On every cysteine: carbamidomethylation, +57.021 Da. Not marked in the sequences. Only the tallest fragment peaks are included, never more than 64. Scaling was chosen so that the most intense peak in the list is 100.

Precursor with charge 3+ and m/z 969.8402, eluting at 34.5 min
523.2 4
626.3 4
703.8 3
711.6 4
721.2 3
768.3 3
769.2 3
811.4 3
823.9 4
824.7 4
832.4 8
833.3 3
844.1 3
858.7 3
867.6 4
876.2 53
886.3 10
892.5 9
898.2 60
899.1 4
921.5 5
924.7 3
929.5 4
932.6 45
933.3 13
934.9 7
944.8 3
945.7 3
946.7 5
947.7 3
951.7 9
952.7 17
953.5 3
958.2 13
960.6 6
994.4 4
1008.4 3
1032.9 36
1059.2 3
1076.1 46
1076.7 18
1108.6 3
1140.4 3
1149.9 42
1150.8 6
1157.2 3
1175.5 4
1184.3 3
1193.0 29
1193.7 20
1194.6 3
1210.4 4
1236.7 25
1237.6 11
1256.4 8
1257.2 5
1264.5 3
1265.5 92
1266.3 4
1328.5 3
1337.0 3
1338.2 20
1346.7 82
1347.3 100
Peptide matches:
#1 SQYGSSFSTVLSQNGLTTKTFKEQLR, 0.99
Calculated monoisotopic mass: 2906.4774 Da
Precursor mass error: +7.3 ppm
Explained intensity: 62%
Backbone bonds with an ion: 11 of 25
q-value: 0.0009
Protein match: Foldase protein PrsA 1 (prsA1, Q88X05)
Residues: 83-108
Order taken from the database: S1-Q2, T9-V10, Q13-K19, T20-R26
Peak identities: 523.2 b5; 832.4 y14²⁺; 876.2 y15²⁺; 892.5 y24-H2O³⁺ or y24-NH3³⁺; 898.2 y24³⁺; 921.5 y7; 932.6 y16²⁺; 1032.9 y18²⁺; 1076.1 y19²⁺; 1149.9 y20²⁺; 1193.0 y21²⁺; 1236.7 y22²⁺; 1256.4 y23-H2O²⁺; 1265.5 y23²⁺; 1338.2 y24-NH3²⁺ or y24-H2O²⁺; 1346.7 y24²⁺

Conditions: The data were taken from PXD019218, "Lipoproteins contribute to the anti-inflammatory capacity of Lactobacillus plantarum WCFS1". Sample organism: Lactiplantibacillus plantarum WCFS1. The sample: strain: WCFS1; material: culture supernatant proteins; medium: chemically defined medium; extract: TCA precipitation, SDS-PAGE gel slices; genotype: lgt deletion mutant; fraction: gel slice 5. Peptides were generated by digestion with trypsin. Acquisition details: instrument LTQ Orbitrap, fragmentation CID. Fragment tolerance: 0.5 m/z.